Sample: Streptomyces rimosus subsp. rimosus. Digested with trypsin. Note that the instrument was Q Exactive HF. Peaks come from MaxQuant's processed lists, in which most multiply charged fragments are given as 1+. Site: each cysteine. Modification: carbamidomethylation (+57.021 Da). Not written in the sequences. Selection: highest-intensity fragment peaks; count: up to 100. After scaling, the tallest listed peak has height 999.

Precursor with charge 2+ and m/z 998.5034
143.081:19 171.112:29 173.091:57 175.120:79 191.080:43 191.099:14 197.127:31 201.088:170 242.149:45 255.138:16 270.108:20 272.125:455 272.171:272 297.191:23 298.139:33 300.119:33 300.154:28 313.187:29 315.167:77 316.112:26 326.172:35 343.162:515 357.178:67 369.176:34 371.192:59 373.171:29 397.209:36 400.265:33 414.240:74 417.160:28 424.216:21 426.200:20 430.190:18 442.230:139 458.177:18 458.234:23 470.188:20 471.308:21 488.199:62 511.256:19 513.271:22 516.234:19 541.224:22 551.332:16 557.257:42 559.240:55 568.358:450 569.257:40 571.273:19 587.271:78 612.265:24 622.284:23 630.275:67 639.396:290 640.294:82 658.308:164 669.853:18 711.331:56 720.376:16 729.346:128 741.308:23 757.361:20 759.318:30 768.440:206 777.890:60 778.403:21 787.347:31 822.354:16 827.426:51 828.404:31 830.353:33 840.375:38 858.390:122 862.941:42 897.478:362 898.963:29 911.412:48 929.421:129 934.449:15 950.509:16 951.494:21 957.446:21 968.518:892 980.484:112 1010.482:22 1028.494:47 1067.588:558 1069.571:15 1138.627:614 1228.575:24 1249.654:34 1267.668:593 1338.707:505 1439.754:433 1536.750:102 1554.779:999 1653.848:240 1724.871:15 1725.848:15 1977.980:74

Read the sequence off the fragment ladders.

The precursor at m/z 998.5034 with charge 2+ has a neutral mass of 1994.992 Da.

y series from the C-terminal end, starting value H2O + H+ (19.018):
y1 175.120: +156.102 = R
y2 272.171: +97.051 = P
y3 400.265: +128.094 = K
y4 471.308: +71.043 = A
y5 568.358: +97.050 = P
y6 639.396: +71.038 = A
y7 768.440: +129.044 = E
y8 897.478: +129.038 = E
y9 968.518: +71.040 = A
y10 1067.588: +99.070 = V
y11 1138.627: +71.039 = A
y12 1267.668: +129.041 = E
y13 1338.707: +71.039 = A
y14 1439.754: +101.047 = T
y15 1554.779: +115.025 = D
y16 1653.848: +99.069 = V
y17 1724.871: +71.023 = A
Gap from the last y ion to MH+: 271.13 = tentatively D + R, order unknown

The b series goes from the N-terminus, and its starting value is a proton (1.007):
b2 201.088: +200.081 = tentatively A + E, order unknown
b3 272.125: +71.037 = A
b4 343.162: +71.037 = A
b5 442.230: +99.068 = V
b6 557.257: +115.027 = D
b7 658.308: +101.051 = T
b8 729.346: +71.038 = A
b9 858.390: +129.044 = E
b10 929.421: +71.031 = A
b11 1028.494: +99.073 = V
b13 1228.575: +200.081 = tentatively A + E, order unknown

What the steps support is <gap 200.081>AAVDTAEAVAEEAPAKPR; they leave the rest open.

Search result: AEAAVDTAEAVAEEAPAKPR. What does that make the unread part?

200.081 = AE (calculated 200.080)
Whole peptide: calculated 1994.991 Da, measured 1994.992.

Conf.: 99%
Ion assignments:
175.120: y1
272.171: y2
400.265: y3
471.308: y4
568.358: y5
639.396: y6
768.440: y7
897.478: y8
968.518: y9
1067.588: y10
1138.627: y11
1267.668: y12
1338.707: y13
669.853: y13^2+
1439.754: y14
720.376: y14^2+
1554.779: y15
777.890: y15^2+
1653.848: y16
827.426: y16^2+
1724.871: y17
862.941: y17^2+
201.088: b2
272.125: b3
343.162: b4
442.230: b5
557.257: b6
658.308: b7
729.346: b8
858.390: b9
929.421: b10
1028.494: b11
1228.575: b13
551.332: y5-NH3
950.509: y9-H2O
951.494: y9-NH3
1249.654: y12-H2O
1536.750: y15-H2O
424.216: b5-H2O
640.294: b7-H2O
711.331: b8-H2O
840.375: b9-H2O
911.412: b10-H2O
1010.482: b11-H2O
173.091: a2
315.167: a4
143.081: AA internal
171.112: AV internal
242.149: AAV internal
297.191: PAK internal
298.139: EAP internal
300.154: EAV internal
357.178: AAVD internal
369.176: EAPA internal
371.192: EAAV internal
373.171: TAEA internal
417.160: DTAE internal